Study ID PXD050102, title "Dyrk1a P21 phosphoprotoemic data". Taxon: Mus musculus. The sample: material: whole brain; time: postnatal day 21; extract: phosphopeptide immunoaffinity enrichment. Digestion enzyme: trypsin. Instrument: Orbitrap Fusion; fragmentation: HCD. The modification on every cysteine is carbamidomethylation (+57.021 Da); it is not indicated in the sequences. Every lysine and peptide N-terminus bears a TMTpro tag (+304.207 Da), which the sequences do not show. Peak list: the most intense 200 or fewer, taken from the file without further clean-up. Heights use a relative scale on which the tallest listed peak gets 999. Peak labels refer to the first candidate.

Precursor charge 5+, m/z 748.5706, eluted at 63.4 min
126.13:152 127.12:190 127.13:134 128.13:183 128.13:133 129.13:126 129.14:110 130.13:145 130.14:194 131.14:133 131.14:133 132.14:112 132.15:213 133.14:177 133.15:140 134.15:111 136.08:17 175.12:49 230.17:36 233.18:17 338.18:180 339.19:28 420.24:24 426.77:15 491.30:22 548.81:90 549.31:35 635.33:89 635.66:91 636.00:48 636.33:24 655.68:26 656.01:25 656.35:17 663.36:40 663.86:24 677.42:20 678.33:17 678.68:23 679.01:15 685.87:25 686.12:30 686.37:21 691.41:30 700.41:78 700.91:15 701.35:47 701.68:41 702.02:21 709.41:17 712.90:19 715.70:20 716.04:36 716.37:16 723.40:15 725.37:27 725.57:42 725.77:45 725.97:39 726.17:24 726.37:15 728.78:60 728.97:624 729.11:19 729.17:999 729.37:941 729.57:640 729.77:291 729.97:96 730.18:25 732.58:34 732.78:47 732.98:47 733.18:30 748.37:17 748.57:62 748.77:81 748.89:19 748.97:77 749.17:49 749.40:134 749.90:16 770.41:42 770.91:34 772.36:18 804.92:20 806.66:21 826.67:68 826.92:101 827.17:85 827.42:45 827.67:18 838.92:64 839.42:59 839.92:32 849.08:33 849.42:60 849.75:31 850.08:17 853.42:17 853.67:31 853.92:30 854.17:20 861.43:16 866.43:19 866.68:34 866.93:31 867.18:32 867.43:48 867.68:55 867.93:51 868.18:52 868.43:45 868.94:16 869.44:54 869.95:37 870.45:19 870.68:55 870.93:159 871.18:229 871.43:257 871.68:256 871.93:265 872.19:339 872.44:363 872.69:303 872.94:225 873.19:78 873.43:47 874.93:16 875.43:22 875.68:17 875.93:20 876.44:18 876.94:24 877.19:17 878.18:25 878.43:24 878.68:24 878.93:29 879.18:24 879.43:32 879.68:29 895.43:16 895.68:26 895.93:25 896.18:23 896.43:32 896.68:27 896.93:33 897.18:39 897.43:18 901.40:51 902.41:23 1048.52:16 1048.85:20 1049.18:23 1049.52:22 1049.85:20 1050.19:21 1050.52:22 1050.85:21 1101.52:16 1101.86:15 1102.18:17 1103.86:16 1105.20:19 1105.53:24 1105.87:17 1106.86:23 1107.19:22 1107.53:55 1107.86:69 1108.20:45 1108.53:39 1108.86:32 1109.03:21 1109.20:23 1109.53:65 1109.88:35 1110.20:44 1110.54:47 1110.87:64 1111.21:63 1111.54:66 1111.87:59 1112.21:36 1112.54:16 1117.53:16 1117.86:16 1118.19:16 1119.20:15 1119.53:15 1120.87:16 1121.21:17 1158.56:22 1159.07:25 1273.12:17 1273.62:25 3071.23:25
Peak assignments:
m/z 175.12: y1+
m/z 338.18: y2+
m/z 772.36: y6+
m/z 901.40: y7+
m/z 838.92: y11++
m/z 635.33: y13+++
m/z 420.24: b1+
m/z 426.77: b2++
m/z 491.30: b3++
m/z 548.81: b4++
m/z 663.36: b6++
m/z 712.90: b7++
m/z 770.41: b8++
m/z 1158.56: y17-H3PO4++
m/z 1273.12: y19-H3PO4++
m/z 804.92: b9-H3PO4++
m/z 869.44: b10-H3PO4++
m/z 728.97: precursor-H3PO4^5
m/z 748.57: precursor^5
m/z 136.08: imm. Y
m/z 126.13: reporter
m/z 127.12: reporter
m/z 127.13: reporter
m/z 128.13: reporter
m/z 128.13: reporter
m/z 129.13: reporter
m/z 129.14: reporter
m/z 130.13: reporter
m/z 130.14: reporter
m/z 131.14: reporter
m/z 131.14: reporter
m/z 132.14: reporter
m/z 132.15: reporter
m/z 133.14: reporter
m/z 133.15: reporter
m/z 134.15: reporter
m/z 339.19: y2+ 13C
m/z 549.31: b4++ 13C
m/z 635.66: y13+++ 13C
m/z 636.00: y13+++ 13C2
m/z 636.33: y13+++ 13C3
m/z 663.86: b6++ 13C
m/z 729.17: precursor-H3PO4^5 13C
m/z 729.37: precursor-H3PO4^5 13C2
m/z 729.57: precursor-H3PO4^5 13C3
m/z 748.77: precursor^5 13C
m/z 748.97: precursor^5 13C2
m/z 749.17: precursor^5 13C3
m/z 770.91: b8++ 13C
m/z 839.42: y11++ 13C
m/z 839.92: y11++ 13C2
m/z 869.95: b10-H3PO4++ 13C
m/z 870.45: b10-H3PO4++ 13C2
m/z 902.41: y7+ 13C
m/z 1159.07: y17-H3PO4++ 13C
m/z 1273.62: y19-H3PO4++ 13C
Peptide: DKEDTQVDS(ph)EARPMKDETFGEYR
Assignment confidence: 99%
Modified residues: phosphorylation on S9
Molecular formula: C138[13C]21H252N35[15N]6O57PS
Calculated monoisotopic mass: 3737.8066 Da
Error: +2.7 ppm
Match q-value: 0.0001
From protein: Neural cell adhesion molecule L1 (L1cam, P11627)
Organism: Mus musculus
Neutral mass: 3737.817 Da